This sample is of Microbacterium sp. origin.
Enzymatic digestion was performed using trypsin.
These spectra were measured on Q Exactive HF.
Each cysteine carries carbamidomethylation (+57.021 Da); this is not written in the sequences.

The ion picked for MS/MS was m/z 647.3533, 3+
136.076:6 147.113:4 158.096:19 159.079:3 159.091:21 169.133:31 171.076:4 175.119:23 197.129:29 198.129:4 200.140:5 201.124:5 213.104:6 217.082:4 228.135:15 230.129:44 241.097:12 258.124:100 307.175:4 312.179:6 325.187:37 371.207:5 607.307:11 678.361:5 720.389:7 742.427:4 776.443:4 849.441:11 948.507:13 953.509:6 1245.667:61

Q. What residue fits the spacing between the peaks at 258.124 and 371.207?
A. The gap amounts to 113.083; the matching residue is leucine or isoleucine (L/I) at residue mass 113.084.

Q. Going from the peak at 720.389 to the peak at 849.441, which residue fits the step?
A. Gap: 129.052 | Match: glutamate (E) | Residue mass: 129.043

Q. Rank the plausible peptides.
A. WAIPVQPSIVELSAHHR
ID confidence: high, 99%

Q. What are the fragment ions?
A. imm(W) = 159.091, int. PV-CO = 169.133, y(1) = 175.119, int. PV = 197.129, int. VQ-CO = 200.140, int. SI = 201.124, int. VQ = 228.135, a(2) = 230.129, b(2) = 258.124, y(2) = 312.179, int. PVQ = 325.187, b(3) = 371.207, y(5) = 607.307, b(6)-NH3 = 678.361, y(6) = 720.389, y(7) = 849.441, y(8) = 948.507, y(11) = 1245.667

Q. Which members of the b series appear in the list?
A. b2 and b3.

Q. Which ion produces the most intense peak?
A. The annotation at m/z 258.124 is b(2), which stands for the first 2 residues (WA), charge 1+.

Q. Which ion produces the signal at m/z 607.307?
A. At m/z 607.307 the ion is y(5), which denotes the last 5 residues (SAHHR), charge 1+.

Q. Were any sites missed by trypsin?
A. None were missed.